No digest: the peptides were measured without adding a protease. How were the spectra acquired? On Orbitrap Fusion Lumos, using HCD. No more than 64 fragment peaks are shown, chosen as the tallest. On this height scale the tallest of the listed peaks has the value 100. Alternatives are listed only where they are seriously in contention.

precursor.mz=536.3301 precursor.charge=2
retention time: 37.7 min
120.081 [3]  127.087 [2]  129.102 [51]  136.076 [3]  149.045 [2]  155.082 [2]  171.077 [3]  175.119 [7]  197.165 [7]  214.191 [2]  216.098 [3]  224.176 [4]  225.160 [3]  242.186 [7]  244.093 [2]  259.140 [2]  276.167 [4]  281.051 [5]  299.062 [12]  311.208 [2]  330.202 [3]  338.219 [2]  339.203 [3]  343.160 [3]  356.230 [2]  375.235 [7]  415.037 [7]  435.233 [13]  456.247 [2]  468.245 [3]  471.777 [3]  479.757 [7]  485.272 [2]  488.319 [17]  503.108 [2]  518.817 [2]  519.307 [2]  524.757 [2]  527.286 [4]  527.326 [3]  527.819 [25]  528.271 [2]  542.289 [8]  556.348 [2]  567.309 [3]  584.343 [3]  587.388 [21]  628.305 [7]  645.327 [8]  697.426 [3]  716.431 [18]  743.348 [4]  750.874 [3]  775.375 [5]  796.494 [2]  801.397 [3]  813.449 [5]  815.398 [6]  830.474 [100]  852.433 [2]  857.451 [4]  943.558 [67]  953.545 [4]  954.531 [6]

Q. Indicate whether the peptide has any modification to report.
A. None.

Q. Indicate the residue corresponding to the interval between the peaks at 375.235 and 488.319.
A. The gap comes to 113.084. The residue that fits is leucine or isoleucine (L/I), residue mass 113.084.

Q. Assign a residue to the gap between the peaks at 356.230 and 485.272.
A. gap=129.042; residue=glutamate (E); residue mass=129.043

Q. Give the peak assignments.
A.
| m/z | ion |
|---|---|
| 175.12 | y1 +R |
| 276.17 | y2 +T |
| 375.24 | y3 +V |
| 488.32 | y4 +I |
| 587.39 | y5 +V |
| 716.43 | y6 +E |
| 830.47 | y7 +N |
| 943.56 | y8 +L |
| 242.19 | b2 +KL |
| 356.23 | b3 +N |
| 485.27 | b4 +E |
| 584.34 | b5 +V |
| 697.43 | b6 +I |
| 796.49 | b7 +V |
| 259.14 | y2-17 |
| 813.45 | y7-17 |
| 224.18 | b2-18 |
| 225.16 | b2-17 |
| 338.22 | b3-18 |
| 339.20 | b3-17 |
| 468.25 | b4-17 |
| 567.31 | b5-17 |
| 214.19 | a2 |
| 556.35 | a5 |
| 527.33 | prec-18^2+ |
| 527.82 | prec-17^2+ |
| 216.10 | int. NE-28 |
| 244.09 | int. NE |
| 343.16 | int. NEV |
| 456.25 | int. LNEV |

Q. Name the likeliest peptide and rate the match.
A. KLNEVIVTR
Conf.: confident

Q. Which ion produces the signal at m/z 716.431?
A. m/z 716.431 is due to y6, that is, the last 6 residues (EVIVTR), charge 1+.

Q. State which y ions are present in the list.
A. y1, y2, y3, y4, y5, y6, y7 and y8.

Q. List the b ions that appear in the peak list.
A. b2, b3, b4, b5, b6 and b7.